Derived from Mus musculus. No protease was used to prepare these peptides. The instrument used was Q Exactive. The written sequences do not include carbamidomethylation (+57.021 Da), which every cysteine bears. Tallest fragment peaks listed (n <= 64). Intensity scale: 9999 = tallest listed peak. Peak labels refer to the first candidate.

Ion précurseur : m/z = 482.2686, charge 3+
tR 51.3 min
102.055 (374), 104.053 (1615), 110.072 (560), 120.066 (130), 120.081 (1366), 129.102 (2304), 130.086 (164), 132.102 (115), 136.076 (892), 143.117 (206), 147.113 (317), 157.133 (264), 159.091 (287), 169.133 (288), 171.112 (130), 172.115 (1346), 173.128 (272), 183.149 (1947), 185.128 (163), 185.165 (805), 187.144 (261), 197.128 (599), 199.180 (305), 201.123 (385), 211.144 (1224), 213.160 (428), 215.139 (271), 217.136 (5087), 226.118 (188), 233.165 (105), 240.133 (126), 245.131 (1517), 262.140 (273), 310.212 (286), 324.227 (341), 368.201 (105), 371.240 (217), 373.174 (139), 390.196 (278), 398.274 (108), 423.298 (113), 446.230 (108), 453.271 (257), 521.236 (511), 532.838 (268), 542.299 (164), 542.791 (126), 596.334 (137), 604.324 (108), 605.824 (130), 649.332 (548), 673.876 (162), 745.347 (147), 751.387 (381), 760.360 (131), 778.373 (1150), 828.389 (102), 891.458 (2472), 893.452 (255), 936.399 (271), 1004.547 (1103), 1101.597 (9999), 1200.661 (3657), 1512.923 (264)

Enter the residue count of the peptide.
12 residues.

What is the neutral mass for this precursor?
Computed: 1443.784 Da. Method: (m/z − 1.00728) × 3.

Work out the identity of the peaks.
imm(E) (102.06) | imm(M) (104.05) | y1-H2O (129.10) | y1-NH3 (130.09) | y1 (147.11) | VP-CO internal (169.13) | PI-CO internal (183.15) | IV-CO internal (185.17) | VP internal (197.13) | PI internal (211.14) | IV internal (213.16) | a2 (217.14) | b2 (245.13) | y2 (262.14) | IVP internal (310.21) | PIL internal (324.23) | y3-NH3 (373.17) | y3 (390.20) | IVPI internal (423.30) | y7++ (446.23) | PILE internal (453.27) | y4 (521.24) | y9-H2O++ (542.30) | y9-NH3++ (542.79) | y5 (649.33) | y6-H2O (760.36) | y6 (778.37) | y7 (891.46) | y8 (1004.55) | y9 (1101.60) | y10 (1200.66)

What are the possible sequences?
MIVPILEKMQDK
Confidence: 99%

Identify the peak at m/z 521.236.
m/z 521.236, ion y4, the last 4 residues (MQDK), charge 1+.

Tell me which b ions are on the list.
b2.

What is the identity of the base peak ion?
Ion: y9. m/z: 1101.597. Corresponds to the last 9 residues (PILEKMQDK), charge 1+.

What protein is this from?
Scaffold protein ILK (Ilk, O55222), residues 441 to 452.